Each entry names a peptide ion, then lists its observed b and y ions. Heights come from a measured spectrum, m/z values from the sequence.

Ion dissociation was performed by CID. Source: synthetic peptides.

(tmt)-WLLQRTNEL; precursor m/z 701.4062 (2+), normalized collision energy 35
416.250, 16 <b1>; 463.792, 8 <b5²⁺>; 514.316, 2 <b6²⁺>; 529.334, 17 <b2>; 571.338, 14 <b7²⁺>
632.336, 4 <y5>; 635.859, 100 <b8²⁺>; 642.418, 16 <b3>; 760.395, 8 <y6>; 770.476, 13 <b4>
873.479, 18 <y7>; 926.577, 1 <b5>; 986.563, 25 <y8>

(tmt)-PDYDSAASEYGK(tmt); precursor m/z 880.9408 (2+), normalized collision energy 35
376.276, 18 <y1>; 433.297, 21 <y2>; 442.250, 66 <b2>; 596.361, 40 <y3>; 605.313, 11 <b3>
717.833, 1 <y11²⁺>; 720.340, 100 <b4>; 725.403, 11 <y4>; 807.372, 14 <b5>; 812.435, 21 <y5>
883.472, 2 <y6>; 949.446, 14 <b7>; 954.509, 8 <y7>; 1036.479, 4 <b8>; 1041.541, 95 <y8>
1156.568, 18 <y9>; 1165.521, 26 <b9>; 1319.632, 68 <y10>; 1328.584, 14 <b10>; 1385.606, 10 <b11>
1434.659, 5 <y11>

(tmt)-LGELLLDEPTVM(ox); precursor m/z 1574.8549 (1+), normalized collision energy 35
529.318, 10 <b3>; 642.402, 15 <b4>; 755.486, 24 <b5>; 868.570, 24 <b6>; 983.597, 100 <b7>
1112.640, 88 <b8>; 1209.693, 2 <b9>; 1310.740, 11 <b10>; 1409.809, 35 <b11>

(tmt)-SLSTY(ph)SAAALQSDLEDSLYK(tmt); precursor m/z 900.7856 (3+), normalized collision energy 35
317.202, 2 <b1>; 326.715, 2 <y3²⁺>; 370.231, 1 <y4²⁺>; 376.276, 76 <y1>; 430.286, 7 <b2>
492.266, 3 <y6²⁺>; 517.318, 5 <b3>; 539.339, 100 <y2>; 606.321, 7 <y8²⁺>; 618.366, 7 <b4>
649.838, 6 <y9²⁺>; 652.423, 20 <y3>; 713.867, 12 <y10²⁺>; 739.455, 25 <y4>; 770.409, 31 <y11²⁺>
805.927, 19 <y12²⁺>; 841.446, 16 <y13²⁺>; 854.482, 49 <y5>; 861.396, 61 <b5>; 876.964, 47 <y14²⁺>
920.481, 4 <y15²⁺>; 948.428, 9 <b6>; 983.525, 32 <y6>; 1019.465, 23 <b7>; 1041.995, 5 <y16²⁺>
1090.502, 34 <b8>; 1092.519, 14 <y17²⁺>; 1096.609, 8 <y7>; 1161.539, 39 <b9>; 1192.577, 4 <y19²⁺>
1211.636, 11 <y8>; 1274.623, 42 <b10>; 1298.668, 8 <y9>; 1402.682, 20 <b11>; 1426.726, 7 <y10>
1489.714, 2 <b12>; 1539.810, 2 <y11>; 1604.741, 5 <b13>